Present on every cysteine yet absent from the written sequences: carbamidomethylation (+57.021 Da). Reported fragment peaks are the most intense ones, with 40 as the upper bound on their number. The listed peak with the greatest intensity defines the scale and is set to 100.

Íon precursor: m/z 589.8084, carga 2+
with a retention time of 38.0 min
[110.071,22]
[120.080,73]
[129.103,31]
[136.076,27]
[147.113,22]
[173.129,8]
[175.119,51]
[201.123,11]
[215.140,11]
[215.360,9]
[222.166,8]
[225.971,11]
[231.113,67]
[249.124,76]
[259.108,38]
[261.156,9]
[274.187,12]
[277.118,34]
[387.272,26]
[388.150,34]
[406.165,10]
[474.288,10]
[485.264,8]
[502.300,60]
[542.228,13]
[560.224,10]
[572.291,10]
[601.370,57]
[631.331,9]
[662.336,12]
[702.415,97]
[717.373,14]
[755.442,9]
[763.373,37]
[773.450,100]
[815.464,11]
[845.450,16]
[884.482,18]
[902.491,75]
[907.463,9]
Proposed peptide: EFEATVDIVR
P(correct): 0.99
Chemical formula: C52H83N13O18 | Calculated monoisotopic mass: 1177.5979 Da | Precursor mass error: +3.7 ppm | Share of listed intensity explained: 68% | Cleavages seen: 8 of 9 | Stretches of unproven order: E1-F2
Interpreted peaks:
[110.071,22] unassigned
[120.080,73] immonium F
[129.103,31] unassigned
[136.076,27] unassigned
[147.113,22] unassigned
[173.129,8] TV-CO internal
[175.119,51] y1
[201.123,11] TV internal
[215.140,11] unassigned
[215.360,9] unassigned
[222.166,8] unassigned
[225.971,11] unassigned
[231.113,67] unassigned
[249.124,76] a2
[259.108,38] b2-H2O
[261.156,9] unassigned
[274.187,12] y2
[277.118,34] b2
[387.272,26] y3
[388.150,34] b3-H2O
[406.165,10] b3
[474.288,10] unassigned
[485.264,8] unassigned
[502.300,60] y4
[542.228,13] unassigned
[560.224,10] unassigned
[572.291,10] unassigned
[601.370,57] y5
[631.331,9] unassigned
[662.336,12] unassigned
[702.415,97] y6
[717.373,14] unassigned
[755.442,9] y7-H2O
[763.373,37] unassigned
[773.450,100] y7
[815.464,11] unassigned
[845.450,16] unassigned
[884.482,18] y8-H2O
[902.491,75] y8
[907.463,9] unassigned

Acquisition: The sample was obtained from Scophthalmus maximus. Sample details: material: liver lipid droplets; time: 48 hours post-injection; treatment: PBS injection (control). For digestion, trypsin was used. The fragmentation method was HCD, and the measurements were made on Q Exactive HF.